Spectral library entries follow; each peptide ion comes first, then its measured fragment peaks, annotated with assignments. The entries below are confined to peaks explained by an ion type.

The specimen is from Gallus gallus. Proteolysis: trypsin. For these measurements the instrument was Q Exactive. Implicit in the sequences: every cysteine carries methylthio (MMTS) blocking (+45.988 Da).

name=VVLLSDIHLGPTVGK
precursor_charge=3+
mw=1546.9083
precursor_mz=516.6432
m/z (Th)	Relative	Ion
110.072	40.4	imm H
129.101	53.2	y(1)-H2O+
130.087	21.1	y(1)-NH3+
147.113	32.2	y(1)+
171.149	100.0	a(2)+
303.203	8.1	y(3)+
312.227	5.4	b(3)+
316.150	7.9	int LSD
327.202	5.9	y(7)-H2O++
404.736	10.3	y(8)++
429.235	7.3	int LLSD
439.261	4.6	b(8)++
453.210	6.6	int SDIH
461.280	9.6	y(9)++
501.304	6.0	y(5)+
558.326	34.2	y(6)+
562.310	16.4	y(11)++
618.852	16.9	y(12)++
671.410	23.1	y(7)+
675.390	8.7	y(13)++
808.464	19.9	y(8)+
1123.604	17.7	y(11)+
$$$$
P(correct): 99%

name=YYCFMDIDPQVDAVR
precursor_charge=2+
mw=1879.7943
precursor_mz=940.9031
m/z (Th)	Relative	Ion
104.053	5.0	imm M
120.081	19.4	imm F
136.076	39.8	imm Y
175.119	8.8	y(1)+
251.122	7.0	int FM-CO
269.079	7.9	int CF-CO
279.116	4.4	int FM
297.073	9.7	int CF
299.140	44.2	a(2)+
313.068	3.1	int YC
327.134	30.1	b(2)+
345.224	10.9	y(3)+
394.145	4.7	int FMD
476.131	11.7	b(3)+
784.432	100.0	y(7)+
899.456	20.0	y(8)+
1012.543	12.1	y(9)+
1127.572	22.6	y(10)+
1258.608	19.0	y(11)+
1405.680	9.3	y(12)+
1554.669	11.5	y(13)+
$$$$
P(correct): 99%

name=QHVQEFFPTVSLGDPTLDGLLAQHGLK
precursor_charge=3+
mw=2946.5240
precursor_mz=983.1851
m/z (Th)	Relative	Ion
110.072	19.9	imm H
120.081	31.3	imm F
129.102	12.9	y(1)-H2O+
147.113	10.5	y(1)+
201.124	16.1	int TV
249.100	32.7	b(2)-NH3+
266.125	21.9	b(2)+
286.139	11.0	int LGD
317.218	15.1	y(3)+
365.193	22.1	b(3)+
385.210	11.2	int PTVS
427.219	19.4	int DPTL
454.273	31.2	y(4)+
476.226	13.7	b(4)-NH3+
548.762	10.5	b(9)-H2O++
582.338	13.1	y(5)+
598.302	13.1	b(10)-H2O++
605.269	18.8	b(5)-NH3+
622.292	10.7	b(5)+
641.812	16.7	b(11)-H2O++
653.374	37.8	y(6)+
681.891	69.3	y(13)++
752.338	37.1	b(6)-NH3+
766.460	33.8	y(7)+
769.365	35.4	b(6)+
899.409	44.8	b(7)-NH3+
916.430	86.8	b(7)+
936.565	55.8	y(9)+
1051.590	55.0	y(10)+
1096.526	20.4	b(9)-H2O+
1114.523	11.1	b(9)+
1164.675	28.0	y(11)+
1195.586	9.9	b(10)-H2O+
1213.590	12.0	b(10)+
1265.719	18.1	y(12)+
1282.611	14.3	b(11)-H2O+
1362.773	100.0	y(13)+
1534.823	51.0	y(15)+
1567.747	19.7	b(14)-H2O+
1734.928	17.5	y(17)+
$$$$
P(correct): 99%

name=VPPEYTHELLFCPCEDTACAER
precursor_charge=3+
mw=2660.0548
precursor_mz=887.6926
m/z (Th)	Relative	Ion
120.081	40.7	imm F
169.132	50.2	a(2)+
197.129	38.0	b(2)+
375.195	16.0	y(3)+
477.222	11.1	b(8)++
524.193	10.1	y(4)+
533.764	15.0	b(9)++
590.309	10.0	b(10)++
593.705	40.5	y(10)++
595.234	10.6	y(5)+
696.279	35.5	y(6)+
811.309	26.6	y(7)+
940.346	27.4	y(8)+
1066.515	15.6	b(9)+
1089.344	33.3	y(9)+
1179.605	19.1	b(10)+
1186.398	100.0	y(10)+
1232.968	21.5	y(20)++
1326.676	11.1	b(11)+
1335.398	40.9	y(11)+
1482.463	37.2	y(12)+
1572.734	15.9	b(13)+
1595.536	14.6	y(13)+
$$$$
P(correct): 99%